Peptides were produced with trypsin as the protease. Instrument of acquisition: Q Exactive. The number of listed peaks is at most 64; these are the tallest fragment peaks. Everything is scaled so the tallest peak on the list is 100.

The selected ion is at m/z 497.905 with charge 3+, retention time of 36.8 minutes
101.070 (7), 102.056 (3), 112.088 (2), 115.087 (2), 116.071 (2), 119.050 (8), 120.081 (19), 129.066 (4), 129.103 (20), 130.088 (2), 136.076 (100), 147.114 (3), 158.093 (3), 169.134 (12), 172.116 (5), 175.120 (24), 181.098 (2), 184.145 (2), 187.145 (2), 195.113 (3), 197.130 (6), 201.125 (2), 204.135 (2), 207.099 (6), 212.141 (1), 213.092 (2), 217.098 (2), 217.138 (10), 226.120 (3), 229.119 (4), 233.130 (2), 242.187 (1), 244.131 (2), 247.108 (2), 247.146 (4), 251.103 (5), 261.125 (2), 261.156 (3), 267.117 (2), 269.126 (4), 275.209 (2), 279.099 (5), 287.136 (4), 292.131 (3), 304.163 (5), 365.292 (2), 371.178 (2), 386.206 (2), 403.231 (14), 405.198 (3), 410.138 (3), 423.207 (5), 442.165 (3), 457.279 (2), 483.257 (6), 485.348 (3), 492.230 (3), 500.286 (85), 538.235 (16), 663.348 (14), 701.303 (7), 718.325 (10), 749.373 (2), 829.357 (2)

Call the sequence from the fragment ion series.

The neutral mass is 1490.693 Da for the 3+ precursor at m/z 497.905.

Stepping through the y ions from the C-terminus, beginning from water plus a proton (19.018):
y1 175.120: +156.102 = R
y2 304.163: +129.043 = E
y3 403.231: +99.068 = V
y4 500.286: +97.055 = P
y5 663.348: +163.062 = Y
Last y ion to whole peptide (MH+): 828.35 = an unread stretch

Stepping through the b ions from the N-terminus, beginning from a proton (1.007):
b ion 423.207: +422.200 = an unread stretch
b ion 538.235: +115.028 = D
b ion 701.303: +163.068 = Y
b ion 829.357: +128.054 = Q

Putting the steps together: [422.200 Da]DYQYPVER. This is not a full sequence.

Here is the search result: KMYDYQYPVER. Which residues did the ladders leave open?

KMY accounts for the 422.200 gap (calc. 422.199).
Its calculated mass is 1490.686 Da, and the precursor gives 1490.693.

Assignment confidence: secure, 99%
Fragment ions:
102.06: immonium E
112.09: immonium R-NH3
136.08: immonium Y
158.09: y1-NH3
169.13: int. PV-CO
175.12: y1
197.13: int. PV
201.13: int. VE-CO
229.12: int. VE
233.13: int. YP-CO
251.10: int. YD-CO
261.13: int. YP
279.10: int. YD
287.14: y2-NH3
292.13: int. YQ
304.16: y2
386.21: y3-NH3
403.23: y3
405.20: b3-H2O
410.14: int. MYD
423.21: b3
442.17: int. YDY
483.26: y4-NH3
492.23: p-NH3+++
500.29: y4
538.24: b4
663.35: y5
701.30: b5
829.36: b6